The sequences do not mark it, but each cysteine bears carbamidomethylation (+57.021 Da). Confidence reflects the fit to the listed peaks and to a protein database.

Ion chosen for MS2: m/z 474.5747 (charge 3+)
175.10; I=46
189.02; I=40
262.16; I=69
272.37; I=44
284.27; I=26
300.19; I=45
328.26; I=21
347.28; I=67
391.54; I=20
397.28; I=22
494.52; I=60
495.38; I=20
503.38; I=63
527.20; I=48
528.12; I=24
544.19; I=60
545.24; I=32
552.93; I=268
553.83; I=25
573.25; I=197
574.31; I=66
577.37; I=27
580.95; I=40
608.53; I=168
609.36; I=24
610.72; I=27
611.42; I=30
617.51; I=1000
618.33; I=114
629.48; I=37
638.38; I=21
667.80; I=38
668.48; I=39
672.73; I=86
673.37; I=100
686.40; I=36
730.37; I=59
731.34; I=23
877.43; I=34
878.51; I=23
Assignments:
b2: 189.02
y2: 284.27
b3-18: 300.19
y3: 397.28
y8^2: 503.38
y9^2: 552.93
y10-18^2: 608.53
y10^2: 617.51
b11^2: 638.38
y11^2: 667.80
y5: 673.37
y6: 730.37
y7: 877.43
Interpretation: STEVQFGEFIHK
Confidence in the match: 99%
Runners-up: none
Modifications: none | Formula: C65H96N16O20 | Bond coverage: 10 of 11 | Species: Bdellovibrio bacteriovorus | Precursor neutral mass: 1420.702 Da | Order not shown by the fragments: E8-F9

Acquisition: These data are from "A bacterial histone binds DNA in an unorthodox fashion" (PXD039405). Recorded for this sample: organism: Bdellovibrio bacteriovorus; material: cells; extract: sucrose gradient top fraction (soluble cytosolic proteins); method: LTQ Orbitrap Velos, CID, 120 min stepped gradient. Enzyme used for proteolysis: trypsin. Peptides were fragmented with CID. Fragments were measured at unit resolution, so match them within 0.5 m/z.